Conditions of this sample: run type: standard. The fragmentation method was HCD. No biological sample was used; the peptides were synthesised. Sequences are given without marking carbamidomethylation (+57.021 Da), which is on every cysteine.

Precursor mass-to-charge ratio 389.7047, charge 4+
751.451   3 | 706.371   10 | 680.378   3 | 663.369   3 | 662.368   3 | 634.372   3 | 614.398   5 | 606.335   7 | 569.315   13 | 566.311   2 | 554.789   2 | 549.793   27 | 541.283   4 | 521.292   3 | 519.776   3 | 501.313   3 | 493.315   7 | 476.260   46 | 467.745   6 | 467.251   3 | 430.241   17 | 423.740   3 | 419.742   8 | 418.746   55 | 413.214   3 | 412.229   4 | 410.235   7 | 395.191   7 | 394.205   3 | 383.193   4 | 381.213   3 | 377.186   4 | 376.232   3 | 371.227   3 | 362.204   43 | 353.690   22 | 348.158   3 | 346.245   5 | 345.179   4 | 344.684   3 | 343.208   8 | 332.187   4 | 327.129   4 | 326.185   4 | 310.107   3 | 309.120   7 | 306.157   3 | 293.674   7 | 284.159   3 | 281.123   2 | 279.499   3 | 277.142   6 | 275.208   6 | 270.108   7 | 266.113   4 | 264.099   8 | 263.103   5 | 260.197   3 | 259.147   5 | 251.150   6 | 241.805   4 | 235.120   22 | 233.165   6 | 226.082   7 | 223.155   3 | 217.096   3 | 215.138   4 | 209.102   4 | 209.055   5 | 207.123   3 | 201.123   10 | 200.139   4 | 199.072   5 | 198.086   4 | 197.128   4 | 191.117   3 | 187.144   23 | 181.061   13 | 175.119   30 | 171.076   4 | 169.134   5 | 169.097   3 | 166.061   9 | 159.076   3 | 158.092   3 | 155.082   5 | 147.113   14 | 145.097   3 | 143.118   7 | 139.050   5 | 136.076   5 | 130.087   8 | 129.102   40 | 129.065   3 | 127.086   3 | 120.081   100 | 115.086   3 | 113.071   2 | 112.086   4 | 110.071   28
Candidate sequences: {"ENTLFDIHRSPAR": "confident, 99%"}
Modified residues: none; Calculated monoisotopic mass: 1554.7903 Da; Precursor error: -0.4 ppm; Intensity explained: 59%
Identified fragments: 175.119: y1, 343.208: y3, 430.241: y4, 293.674: y5++, 362.204: y6++, 241.805: y6+++, 418.746: y7++, 279.499: y7+++, 476.260: y8++, 549.793: y9++, 606.335: y10++, 158.092: y1-NH3, 326.185: y3-NH3, 412.229: y4-H2O, 413.214: y4-NH3, 569.315: y5-NH3, 706.371: y6-NH3, 353.690: y6-NH3++, 410.235: y7-NH3++, 467.251: y8-H2O++, 467.745: y8-NH3++, 541.283: y9-NH3++, 226.082: b2-H2O, 327.129: b3-H2O, 169.097: int PA, 187.144: int TL-CO, 197.128: int TL-H2O, 215.138: int TL, 223.155: int IH-CO, 251.150: int IH, 263.103: int FD, 110.071: immonium H, 112.086: immonium R-NH3, 120.081: immonium F